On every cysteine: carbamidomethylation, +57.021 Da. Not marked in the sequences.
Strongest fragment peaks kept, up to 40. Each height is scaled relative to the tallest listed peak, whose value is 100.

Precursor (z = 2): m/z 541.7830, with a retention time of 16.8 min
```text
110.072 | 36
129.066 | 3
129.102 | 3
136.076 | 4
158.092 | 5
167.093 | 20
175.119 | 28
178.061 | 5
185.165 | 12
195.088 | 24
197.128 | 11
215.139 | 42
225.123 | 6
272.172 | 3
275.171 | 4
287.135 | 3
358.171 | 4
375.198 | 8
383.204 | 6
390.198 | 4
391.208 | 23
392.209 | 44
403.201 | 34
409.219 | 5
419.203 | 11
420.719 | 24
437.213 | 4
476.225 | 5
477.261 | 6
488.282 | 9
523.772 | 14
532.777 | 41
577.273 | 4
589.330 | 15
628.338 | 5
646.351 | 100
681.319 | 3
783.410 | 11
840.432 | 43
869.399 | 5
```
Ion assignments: imm H (110.07), y1-NH3 (158.09), internal GH-CO (167.09), y1 (175.12), internal GH (195.09), a2 (215.14), b2-H2O (225.12), y2-NH3 (287.14), y3-NH3 (358.17), y3 (375.20), y7-H2O^2 (383.20), y7^2 (392.21), a4 (409.22), b4-H2O (419.20), y8^2 (420.72), b4 (437.21), b5-H2O (476.23), y9^2 (477.26), y4 (488.28), prec-H2O^2 (532.78), b6-H2O (577.27), y5 (589.33), y6-H2O (628.34), y6 (646.35), y7 (783.41), y8 (840.43)
Best match: EIGHGTLAER
Conf.: high
Modified residues: none
Formula: C45H75N15O16
Theoretical neutral mass: 1081.5516 Da
Precursor mass error: -0.2 ppm
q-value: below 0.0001
Order not shown by the fragments: A8-E9

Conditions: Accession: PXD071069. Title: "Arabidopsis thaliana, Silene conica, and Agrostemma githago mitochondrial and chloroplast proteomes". Digestion of the proteins employed trypsin. Setup: Q Exactive HF, HCD.